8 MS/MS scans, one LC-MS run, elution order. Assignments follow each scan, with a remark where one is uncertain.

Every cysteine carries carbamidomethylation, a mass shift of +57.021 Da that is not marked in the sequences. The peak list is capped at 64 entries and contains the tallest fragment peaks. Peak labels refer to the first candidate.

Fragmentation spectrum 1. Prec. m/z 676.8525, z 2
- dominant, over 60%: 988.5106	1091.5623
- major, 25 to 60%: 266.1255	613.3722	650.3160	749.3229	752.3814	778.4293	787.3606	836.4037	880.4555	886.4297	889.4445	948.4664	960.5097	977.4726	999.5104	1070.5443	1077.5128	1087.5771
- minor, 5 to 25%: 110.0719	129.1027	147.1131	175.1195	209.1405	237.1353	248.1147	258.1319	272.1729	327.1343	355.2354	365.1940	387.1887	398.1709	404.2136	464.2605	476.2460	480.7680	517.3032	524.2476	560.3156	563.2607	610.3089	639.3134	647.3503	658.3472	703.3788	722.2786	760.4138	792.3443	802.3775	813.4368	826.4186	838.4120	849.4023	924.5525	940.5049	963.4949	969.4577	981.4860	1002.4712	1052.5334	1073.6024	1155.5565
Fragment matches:
| m/z | ion |
|---|---|
| 110.0719 | immonium H |
| 129.1027 | y1-H2O |
| 147.1131 | y1 |
| 248.1147 | b3-H2O |
| 266.1255 | b3 |
| 365.1940 | b4 |
| 387.1887 | y3-NH3 |
| 404.2136 | y3 |
| 464.2605 | b5 |
| 517.3032 | y4 |
| 703.3788 | y5 |
| 836.4037 | b8 |
| 889.4445 | y7 |
| 988.5106 | y8 |
| 1070.5443 | y9-NH3 |
| 1087.5771 | y9 |
Peptide call: GAHVVGEWIQEK (99%)
Looks chimeric with: AVLALVHTDASEK/2 at m/z 677.37, with b4 355.2354, y7 787.3606, y8 886.4297, y9 999.5104

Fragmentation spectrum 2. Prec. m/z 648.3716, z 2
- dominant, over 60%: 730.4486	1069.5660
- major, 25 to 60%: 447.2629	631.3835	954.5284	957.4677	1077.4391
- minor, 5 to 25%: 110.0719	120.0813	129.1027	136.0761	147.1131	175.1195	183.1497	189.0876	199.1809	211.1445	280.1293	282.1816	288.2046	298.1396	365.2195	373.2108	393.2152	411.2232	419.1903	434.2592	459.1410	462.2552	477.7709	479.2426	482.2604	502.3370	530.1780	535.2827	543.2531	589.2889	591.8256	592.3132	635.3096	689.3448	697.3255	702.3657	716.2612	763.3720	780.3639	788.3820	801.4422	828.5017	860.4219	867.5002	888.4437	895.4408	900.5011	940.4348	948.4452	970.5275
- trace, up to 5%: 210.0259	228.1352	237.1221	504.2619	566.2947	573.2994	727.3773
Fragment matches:
| m/z | ion |
|---|---|
| 110.0719 | immonium H |
| 175.1195 | y1 |
| 199.1809 | a2 |
| 288.2046 | y2 |
| 411.2232 | b4-H2O |
| 434.2592 | y7 2+ |
| 477.7709 | y8 2+ |
| 502.3370 | y4 |
| 535.2827 | y9 2+ |
| 566.2947 | b5 |
| 591.8256 | y10 2+ |
| 631.3835 | y5 |
| 730.4486 | y6 |
| 867.5002 | y7 |
| 895.4408 | b8 |
| 954.5284 | y8 |
| 1069.5660 | y9 |
Peptide call: LLDSHVETILR (99%)

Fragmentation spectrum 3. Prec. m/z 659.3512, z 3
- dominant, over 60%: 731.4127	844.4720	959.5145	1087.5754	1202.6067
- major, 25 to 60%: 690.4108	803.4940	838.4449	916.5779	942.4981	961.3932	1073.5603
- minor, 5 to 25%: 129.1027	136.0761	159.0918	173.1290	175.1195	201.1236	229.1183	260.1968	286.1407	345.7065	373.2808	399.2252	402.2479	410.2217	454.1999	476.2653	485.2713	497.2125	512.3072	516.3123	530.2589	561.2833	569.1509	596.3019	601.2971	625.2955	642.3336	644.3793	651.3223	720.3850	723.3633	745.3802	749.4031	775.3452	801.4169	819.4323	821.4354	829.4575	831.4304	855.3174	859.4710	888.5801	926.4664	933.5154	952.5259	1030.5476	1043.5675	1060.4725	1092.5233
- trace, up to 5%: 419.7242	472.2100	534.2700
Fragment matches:
| m/z | ion |
|---|---|
| 129.1027 | y1-H2O |
| 345.7065 | y6 2+ |
| 402.2479 | y7 2+ |
| 690.4108 | y6 |
| 803.4940 | y7 |
| 829.4575 | y15-NH3 2+ |
| 916.5779 | y8 |
| 1060.4725 | b10 |
Peptide call: DVSDPFGLDNLLSEAKKK (60%); else other (40%)
Looks chimeric with: LDGADLSQLEVR/2 at m/z 658.35, with y1 175.1195, b2 229.1183, b3 286.1407, y4 516.3123, y8 959.5145, y9 1030.5476, y10 1087.5754

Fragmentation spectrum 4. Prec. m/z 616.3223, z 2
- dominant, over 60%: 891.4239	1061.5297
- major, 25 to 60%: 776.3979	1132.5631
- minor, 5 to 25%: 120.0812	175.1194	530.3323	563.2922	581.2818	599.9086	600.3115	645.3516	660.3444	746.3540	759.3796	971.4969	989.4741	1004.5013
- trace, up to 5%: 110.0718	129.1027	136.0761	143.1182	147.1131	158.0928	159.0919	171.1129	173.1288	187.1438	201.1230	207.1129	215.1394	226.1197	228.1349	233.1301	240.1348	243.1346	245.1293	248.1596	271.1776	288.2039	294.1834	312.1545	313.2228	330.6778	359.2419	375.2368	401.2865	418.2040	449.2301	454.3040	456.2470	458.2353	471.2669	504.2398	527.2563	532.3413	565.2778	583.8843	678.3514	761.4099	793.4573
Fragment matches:
| m/z | ion |
|---|---|
| 143.1182 | a2 |
| 158.0928 | y1-NH3 |
| 171.1129 | b2 |
| 175.1194 | y1 |
| 215.1394 | EI-CO internal |
| 228.1349 | b3 |
| 243.1346 | EI internal |
| 271.1776 | y2-NH3 |
| 288.2039 | y2 |
| 401.2865 | y3 |
| 456.2470 | b5 |
| 530.3323 | y4 |
| 645.3516 | y5 |
| 759.3796 | y6-NH3 |
| 776.3979 | y6 |
| 891.4239 | y7 |
| 1004.5013 | y8 |
| 1061.5297 | y9 |
| 1132.5631 | y10 |
Peptide call: VAGLDMDEILR (99%)

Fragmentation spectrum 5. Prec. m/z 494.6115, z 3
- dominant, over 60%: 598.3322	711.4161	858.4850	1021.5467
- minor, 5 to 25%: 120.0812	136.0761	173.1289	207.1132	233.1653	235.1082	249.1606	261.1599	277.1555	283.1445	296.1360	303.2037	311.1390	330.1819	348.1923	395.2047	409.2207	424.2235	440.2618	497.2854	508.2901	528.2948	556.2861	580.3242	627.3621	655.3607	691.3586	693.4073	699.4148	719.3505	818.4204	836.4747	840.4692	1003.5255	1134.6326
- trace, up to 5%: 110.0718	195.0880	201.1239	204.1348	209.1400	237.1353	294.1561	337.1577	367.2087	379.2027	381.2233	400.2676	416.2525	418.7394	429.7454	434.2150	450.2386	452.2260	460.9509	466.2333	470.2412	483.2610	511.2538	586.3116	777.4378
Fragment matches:
| m/z | ion |
|---|---|
| 110.0718 | immonium H |
| 120.0812 | immonium F |
| 136.0761 | immonium Y |
| 173.1289 | a2 |
| 195.0880 | GH internal |
| 201.1239 | b2 |
| 204.1348 | y2 |
| 207.1132 | SF-CO internal |
| 209.1400 | HV-CO internal |
| 233.1653 | FL-CO internal |
| 235.1082 | SF internal |
| 237.1353 | HV internal |
| 249.1606 | LY-CO internal |
| 261.1599 | FL internal |
| 277.1555 | LY internal |
| 283.1445 | YF-CO internal |
| 294.1561 | GHV internal |
| 296.1360 | TGH internal |
| 303.2037 | y3 |
| 311.1390 | YF internal |
| 330.1819 | b3-H2O |
| 348.1923 | b3 |
| 395.2047 | TGHV internal |
| 409.2207 | ITGH internal |
| 424.2235 | FLY internal |
| 429.7454 | y8 2+ |
| 440.2618 | y4 |
| 497.2854 | y5 |
| 511.2538 | SFLY internal |
| 580.3242 | y6-H2O |
| 598.3322 | y6 |
| 693.4073 | y7-H2O |
| 711.4161 | y7 |
| 840.4692 | y8-H2O |
| 858.4850 | y8 |
| 1021.5467 | y9 |
| 1134.6326 | y10 |
Peptide call: LSFLYFITGHVGK (99%)

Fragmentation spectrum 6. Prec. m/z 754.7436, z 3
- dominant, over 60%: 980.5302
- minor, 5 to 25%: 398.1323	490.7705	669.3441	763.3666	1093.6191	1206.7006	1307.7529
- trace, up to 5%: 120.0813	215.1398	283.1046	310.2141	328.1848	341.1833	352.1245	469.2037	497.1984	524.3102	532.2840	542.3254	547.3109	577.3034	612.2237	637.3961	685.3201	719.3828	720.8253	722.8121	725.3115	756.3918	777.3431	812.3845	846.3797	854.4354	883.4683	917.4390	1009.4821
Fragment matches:
| m/z | ion |
|---|---|
| 215.1398 | LT internal |
| 283.1046 | b4-H2O |
| 328.1848 | VDL internal |
| 398.1323 | b5-H2O |
| 490.7705 | y8 2+ |
| 497.1984 | b6-H2O |
| 532.2840 | y4 |
| 547.3109 | y9 2+ |
| 612.2237 | b7-H2O |
| 669.3441 | y5 |
| 725.3115 | b8-H2O |
| 883.4683 | y7 |
| 980.5302 | y8 |
| 1093.6191 | y9 |
| 1206.7006 | y10 |
| 1307.7529 | y11 |
Peptide call: EGGGDVDLVLTLLPTLHQTQR (90%)

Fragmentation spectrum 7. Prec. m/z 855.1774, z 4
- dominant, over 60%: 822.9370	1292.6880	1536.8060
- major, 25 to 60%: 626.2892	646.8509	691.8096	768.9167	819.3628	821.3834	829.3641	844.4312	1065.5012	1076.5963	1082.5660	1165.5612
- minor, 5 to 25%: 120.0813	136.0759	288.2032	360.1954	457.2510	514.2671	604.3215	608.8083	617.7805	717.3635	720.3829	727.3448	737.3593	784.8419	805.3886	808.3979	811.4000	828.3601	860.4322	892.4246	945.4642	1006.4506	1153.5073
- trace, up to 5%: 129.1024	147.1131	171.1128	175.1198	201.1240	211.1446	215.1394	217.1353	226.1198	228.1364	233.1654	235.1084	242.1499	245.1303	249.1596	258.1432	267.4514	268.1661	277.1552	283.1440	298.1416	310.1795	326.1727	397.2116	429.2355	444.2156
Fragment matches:
| m/z | ion |
|---|---|
| 120.0813 | immonium F |
| 171.1128 | GI internal |
| 175.1198 | y1 |
| 201.1240 | SI internal |
| 211.1446 | LP internal |
| 217.1353 | PF-CO internal |
| 228.1364 | GGI internal |
| 245.1303 | PF internal |
| 288.2032 | y2 |
| 326.1727 | PLD internal |
| 429.2355 | DSIL internal |
| 617.7805 | b11-NH3 2+ |
| 626.2892 | b11 2+ |
| 646.8509 | y12 2+ |
| 691.8096 | b12 2+ |
| 720.3829 | y13 2+ |
| 768.9167 | y14 2+ |
| 784.8419 | b14 2+ |
| 819.3628 | b15-H2O 2+ |
| 828.3601 | b15 2+ |
| 1082.5660 | y10 |
| 1292.6880 | y12 |
| 1536.8060 | y14 |
Peptide call: GRPGWHIECSAMADSILPFPLDIHSGGIDLR (90%)

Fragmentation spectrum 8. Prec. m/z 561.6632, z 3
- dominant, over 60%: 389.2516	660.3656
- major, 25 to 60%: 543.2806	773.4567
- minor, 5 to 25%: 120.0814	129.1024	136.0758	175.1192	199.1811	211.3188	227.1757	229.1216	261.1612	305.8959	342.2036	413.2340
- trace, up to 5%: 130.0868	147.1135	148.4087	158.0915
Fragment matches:
| m/z | ion |
|---|---|
| 158.0915 | y1-NH3 |
| 175.1192 | y1 |
| 199.1811 | a2 |
| 227.1757 | b2 |
| 342.2036 | b3 |
| 389.2516 | y3 |
| 660.3656 | y6 |
| 773.4567 | y7 |
Peptide call: LLDLASPVTIVGDLTR (90%)

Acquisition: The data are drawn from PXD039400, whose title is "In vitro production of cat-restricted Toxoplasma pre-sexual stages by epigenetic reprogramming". Species in the dataset: Homo sapiens and Toxoplasma gondii RH. Experimental condition: strain: RH AP2XII-1 mAID / AP2XI-2 mAID; material: infected human foreskin fibroblast cells; genotype: AP2XII-1 and AP2XI-2 conditional double knockdown (auxin-inducible degron); treatment: indole-3-acetic acid (AP2 depletion); time: 48 h; medium: DMEM with 10% fetal bovine serum. Protein digestion was performed with trypsin. What were the spectra measured on? Q Exactive HF.